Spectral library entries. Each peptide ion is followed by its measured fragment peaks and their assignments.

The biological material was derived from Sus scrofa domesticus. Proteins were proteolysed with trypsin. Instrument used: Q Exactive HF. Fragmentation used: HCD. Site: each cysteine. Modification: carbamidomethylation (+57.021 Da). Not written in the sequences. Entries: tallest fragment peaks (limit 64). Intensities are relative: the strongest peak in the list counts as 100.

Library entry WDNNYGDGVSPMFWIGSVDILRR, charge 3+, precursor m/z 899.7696
> (916.996 100%) = y16++
> (1003.022 86%) = y18++
> (838.952 50%) = y14++
> (1084.553 36%) = y19++
> (795.437 31%) = y13++
> (557.389 31%) = y4
> (1404.699 22%)
> (1142.079 21%) = y20++ isotope
> (1218.598 20%)
> (974.505 18%) = y17++
> (1256.607 17%) = y22++ isotope
> (889.478 17%)
> (1199.090 16%)
> (513.173 16%) = b4-NH3
> (1198.607 16%) = y21++
> (285.086 15%)
> (302.114 15%) = b2
> (213.160 14%)
> (1475.735 12%)
> (1141.571 12%) = y20++
> (631.218 12%)
> (1089.560 11%)
> (994.518 11%) = y18-H2O++ isotope
> (888.487 11%) = y15++
> (960.515 10%)
> (416.156 9%) = b3
> (1197.689 9%)
> (229.095 9%) = internal-NN
> (185.164 9%)
> (915.541 8%) = y8
> (1261.578 8%)
> (1011.608 8%)
> (1317.688 8%)
> (648.239 8%)
> (485.178 8%)
> (399.129 8%) = b3-NH3
> (1572.833 7%) = y13-NH3
> (607.855 7%) = y10++
> (496.149 7%)
> (1256.110 7%) = y22++
> (326.245 7%)
> (693.271 6%)
> (279.198 6%) = y4++
> (458.275 6%) = y8++
> (382.104 6%)
> (1344.734 6%) = y11-NH3
> (230.077 5%) = internal-DN
> (392.158 5%) = internal-NNY
> (1247.598 5%) = y22-NH3++
> (215.139 5%)
> (562.250 5%) = internal-PMFW
> (908.482 5%) = y16-NH3++
> (994.022 5%) = y18-H2O++
> (966.006 5%) = y17-NH3++
> (1190.088 5%) = y21-NH3++
> (602.352 5%)
> (855.505 5%)
> (830.443 5%) = y14-NH3++
> (1659.847 5%)
> (514.815 5%) = y9++
> (655.390 5%) = y5-NH3
> (1214.677 4%)
> (1076.055 4%)
> (1008.511 4%)
Est. probability: 99%

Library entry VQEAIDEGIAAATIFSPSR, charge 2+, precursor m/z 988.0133
> (1020.549 100%) = y10
> (1434.727 80%) = y14
> (1190.655 67%) = y12
> (228.135 50%) = b2
> (949.512 47%) = y9
> (357.178 36%) = b3
> (428.214 35%) = b4
> (1319.698 35%) = y13
> (878.476 32%) = y8
> (1547.809 32%) = y15
> (593.306 29%) = y5
> (446.236 28%) = y4
> (807.438 25%) = y7
> (359.205 23%) = y3
> (1133.635 22%) = y11
> (329.146 21%) = internal-QEA
> (1618.850 19%) = y16
> (1747.898 16%) = y17
> (706.390 14%) = y6
> (211.108 14%) = b2-NH3
> (258.109 12%) = internal-QE
> (316.150 11%)
> (429.208 10%) = y4-NH3
> (338.183 10%)
> (411.186 9%) = b4-NH3
> (175.119 9%) = y1
> (314.172 9%) = internal-EAI
> (541.300 8%) = b5
> (895.427 8%)
> (842.387 8%) = b8
> (201.088 8%) = internal-EA
> (201.124 7%) = internal-ID-CO
> (342.177 7%) = y3-NH3
> (442.230 7%) = internal-QEAI
> (489.269 7%)
> (261.157 7%)
> (1301.681 6%) = y13-H2O
> (397.210 6%)
> (245.077 6%) = internal-DE
> (1398.614 6%)
> (415.185 6%) = internal-IDEG
> (302.098 6%) = internal-DEG
> (425.202 6%)
> (312.121 5%)
> (539.243 5%)
> (311.136 5%) = internal-QEA-H2O
> (994.504 5%)
> (513.309 5%)
> (496.281 5%)
> (1397.610 5%)
> (656.328 5%) = b6
> (1283.578 5%)
> (557.256 5%)
> (1550.748 4%)
> (376.185 4%)
> (383.193 4%)
> (241.081 4%)
> (173.129 4%)
> (271.141 4%)
> (424.218 4%)
> (1417.715 4%)
> (859.905 4%)
> (229.119 4%) = internal-ID
> (540.236 4%)
Est. probability: 99%

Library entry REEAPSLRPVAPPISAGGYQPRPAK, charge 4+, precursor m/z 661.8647
> (603.834 100%) = b11++
> (568.364 21%) = y5
> (973.522 19%) = y9
> (1131.591 19%) = y11
> (757.930 13%) = b14++ isotope
> (757.431 12%) = b14++
> (743.431 12%)
> (965.429 11%)
> (258.124 11%)
> (589.837 10%)
> (800.944 9%) = b15++
> (893.486 9%) = b18++
> (791.939 9%) = b15-H2O++
> (246.127 8%)
> (826.417 8%)
> (916.496 8%) = y8
> (1044.559 8%) = y10
> (696.416 7%) = y6
> (779.326 5%)
> (1064.500 5%)
> (865.472 5%) = b17++ isotope
> (845.413 4%)
> (273.120 4%) = internal-SAGG
> (859.482 4%) = y7
> (964.425 4%)
> (652.361 4%) = b12++
> (568.815 4%)
> (822.970 4%)
> (487.269 3%) = y9++
> (778.313 3%)
> (836.964 3%)
> (230.129 3%)
> (435.577 3%) = b12+++ isotope
> (377.218 3%)
> (435.243 3%) = b12+++
> (864.973 3%) = b17++
> (386.204 3%)
> (315.204 3%) = y3
> (187.086 3%)
> (522.784 3%) = y10++
> (470.257 3%) = b8++
> (786.953 3%)
> (440.264 2%)
> (961.020 2%)
> (860.496 2%)
> (878.403 2%)
> (679.391 2%) = y6-NH3
> (1114.569 2%) = y11-NH3
> (822.471 2%)
> (254.162 2%) = internal-RP
> (551.333 2%) = y5-NH3
> (836.474 2%)
> (193.097 2%)
> (486.232 2%) = b4
> (939.506 2%) = b8
> (958.485 2%)
> (773.401 2%)
> (932.415 2%)
> (458.754 2%) = y8++
> (1063.491 2%)
> (566.801 2%)
> (678.280 2%)
> (1244.668 2%) = y12
> (1003.494 2%)
Est. probability: 99%